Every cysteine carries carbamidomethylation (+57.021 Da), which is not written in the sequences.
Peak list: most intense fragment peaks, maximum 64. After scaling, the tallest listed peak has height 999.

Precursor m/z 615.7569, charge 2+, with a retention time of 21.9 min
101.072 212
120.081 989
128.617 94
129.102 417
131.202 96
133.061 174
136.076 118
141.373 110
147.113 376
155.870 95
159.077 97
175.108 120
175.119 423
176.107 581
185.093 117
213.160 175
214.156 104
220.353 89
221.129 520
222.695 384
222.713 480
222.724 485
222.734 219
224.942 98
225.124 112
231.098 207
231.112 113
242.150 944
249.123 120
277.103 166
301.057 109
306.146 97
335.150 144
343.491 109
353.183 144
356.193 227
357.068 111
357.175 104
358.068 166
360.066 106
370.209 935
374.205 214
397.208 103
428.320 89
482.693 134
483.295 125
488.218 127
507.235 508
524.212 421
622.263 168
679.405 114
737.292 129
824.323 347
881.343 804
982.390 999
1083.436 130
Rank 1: FTTGSDDATCR (99%)
Cleavages seen: 9 of 10
Protein: Guanine nucleotide-binding protein G(I)/G(S)/G(T) subunit beta-2 (GNB2, P62879)
Explained peaks: y1 at 175.119, y2 at 335.150, y4 at 507.235, y5 at 622.263, y6 at 737.292, y7 at 824.323, y8 at 881.343, y9 at 982.390, y10 at 1083.436, b2 at 249.123, y9-H2O(2+) at 482.693, b2-H2O at 231.112, a2 at 221.129, imm F at 120.081

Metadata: Derived from Homo sapiens. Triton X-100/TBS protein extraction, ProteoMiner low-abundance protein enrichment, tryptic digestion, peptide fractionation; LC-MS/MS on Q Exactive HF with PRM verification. Conditions of this sample: material: bladder tissue; method: LC-MS/MS, Q Exactive HF. Fragmentation: HCD.